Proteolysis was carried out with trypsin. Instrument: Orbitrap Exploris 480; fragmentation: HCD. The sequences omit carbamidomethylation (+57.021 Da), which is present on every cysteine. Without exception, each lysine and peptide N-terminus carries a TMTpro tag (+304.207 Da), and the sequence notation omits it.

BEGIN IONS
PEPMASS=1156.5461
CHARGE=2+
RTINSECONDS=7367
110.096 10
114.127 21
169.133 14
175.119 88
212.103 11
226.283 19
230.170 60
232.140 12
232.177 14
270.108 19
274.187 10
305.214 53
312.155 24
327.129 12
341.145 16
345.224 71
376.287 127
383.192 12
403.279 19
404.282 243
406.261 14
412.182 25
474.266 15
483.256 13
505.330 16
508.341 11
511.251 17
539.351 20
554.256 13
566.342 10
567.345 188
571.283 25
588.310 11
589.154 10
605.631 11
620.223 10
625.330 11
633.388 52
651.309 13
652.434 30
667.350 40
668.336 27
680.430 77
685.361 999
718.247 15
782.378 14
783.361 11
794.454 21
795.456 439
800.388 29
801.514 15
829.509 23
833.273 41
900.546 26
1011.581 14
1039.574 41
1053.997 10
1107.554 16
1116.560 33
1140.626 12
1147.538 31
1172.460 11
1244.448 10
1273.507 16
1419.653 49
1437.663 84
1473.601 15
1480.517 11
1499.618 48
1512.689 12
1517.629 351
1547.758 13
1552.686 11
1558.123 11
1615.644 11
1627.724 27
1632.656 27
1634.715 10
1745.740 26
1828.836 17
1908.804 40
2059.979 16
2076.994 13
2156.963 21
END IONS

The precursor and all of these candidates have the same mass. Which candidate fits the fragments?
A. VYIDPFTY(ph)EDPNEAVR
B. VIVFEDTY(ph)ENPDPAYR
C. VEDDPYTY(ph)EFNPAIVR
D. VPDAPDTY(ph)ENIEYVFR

A
b and y ions matched in the spectrum: 21 for A, 3 for B, 4 for C and 3 for D.

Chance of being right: 99%
Annotation:
- y1+, 175.119
- internal PN, 212.103
- y2+, 274.187
- whole tag, 305.214
- internal DPN, 327.129
- internal PNE, 341.145
- y3+, 345.224
- a1+, 376.287
- b1+, 404.282
- internal PNEA, 412.182
- y4+, 474.266
- internal PNEAV, 511.251
- a2+, 539.351
- b2+, 567.345
- y5-NH3+, 571.283
- y5+, 588.310
- internal TY(ph)ED, 589.154
- a3+, 652.434
- y6-H2O+, 667.350
- y6-NH3+, 668.336
- b3+, 680.430
- y6+, 685.361
- internal PFTY(ph)E, 718.247
- y7-H2O+, 782.378
- y7-NH3+, 783.361
- b4+, 795.456
- y7+, 800.388
- internal PFTY(ph)ED, 833.273
- a6+, 1011.581
- b6+, 1039.574
- p-H3PO4++, 1107.554
- b7+, 1140.626
- p-H2O++, 1147.538
- y9+, 1172.460
- y10+, 1273.507
- y12-H2O+, 1499.618
- b9+, 1512.689
- y12+, 1517.629
- b10+, 1627.724
- y13+, 1632.656
- y14+, 1745.740
- y15+, 1908.804